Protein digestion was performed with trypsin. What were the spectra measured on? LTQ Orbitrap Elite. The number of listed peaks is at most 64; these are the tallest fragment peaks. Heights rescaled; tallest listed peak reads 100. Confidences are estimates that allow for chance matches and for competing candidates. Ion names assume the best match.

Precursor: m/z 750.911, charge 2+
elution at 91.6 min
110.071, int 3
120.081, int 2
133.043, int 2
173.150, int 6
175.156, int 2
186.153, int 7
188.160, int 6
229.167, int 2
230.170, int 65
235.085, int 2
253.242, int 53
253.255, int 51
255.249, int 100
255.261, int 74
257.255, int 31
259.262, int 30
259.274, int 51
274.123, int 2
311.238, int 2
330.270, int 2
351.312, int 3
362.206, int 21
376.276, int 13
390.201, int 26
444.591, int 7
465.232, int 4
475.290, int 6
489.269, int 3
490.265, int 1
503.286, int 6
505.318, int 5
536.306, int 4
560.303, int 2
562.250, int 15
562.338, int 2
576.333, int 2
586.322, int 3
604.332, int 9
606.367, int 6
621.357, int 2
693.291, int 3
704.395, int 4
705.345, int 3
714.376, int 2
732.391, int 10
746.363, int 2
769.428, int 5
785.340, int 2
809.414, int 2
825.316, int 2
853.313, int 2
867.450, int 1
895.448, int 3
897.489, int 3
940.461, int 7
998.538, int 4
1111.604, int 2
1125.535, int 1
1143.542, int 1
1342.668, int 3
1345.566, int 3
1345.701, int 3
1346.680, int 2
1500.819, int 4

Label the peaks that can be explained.
133.04 Imm-C(cam) | 230.17 cleaved tag | 362.21 a1 | 376.28 y1 | 390.20 b1 | 475.29 a2 | 503.29 b2 | 505.32 y2 | 576.33 a3 | 586.32 b3-H2O | 604.33 b3 | 606.37 y3 | 704.40 a4 | 714.38 b4-H2O | 732.39 b4 | 769.43 y4 | 895.45 b5 | 897.49 y5 | 998.54 y6 | 1125.54 b7 | 1500.82 precursor

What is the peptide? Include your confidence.
[+229.1629]-C[+57.0215]LTQYTEK[+229.1629]
Probability correct: 0.99
Could also be: none in contention